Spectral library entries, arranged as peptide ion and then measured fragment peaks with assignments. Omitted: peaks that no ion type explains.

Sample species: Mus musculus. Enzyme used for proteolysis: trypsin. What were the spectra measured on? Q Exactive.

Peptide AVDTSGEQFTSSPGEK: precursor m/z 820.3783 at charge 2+
129.102	27	y(1)-H2O
143.118	70	a(2)
147.113	9	y(1)
171.076	7	int. TS-H2O
171.113	28	b(2)
189.087	6	int. TS
215.103	8	int. VD
217.082	29	int. DT
258.109	10	int. EQ
284.124	32	int. PGE
286.139	13	b(3)
430.230	100	y(4)
517.261	28	y(5)
604.292	29	y(6)
705.344	46	y(7)
852.410	27	y(8)
980.473	22	y(9)
1166.543	39	y(11)
1253.551	19	y(12)
1354.629	10	y(13)
1469.652	9	y(14)
Confidence: 99%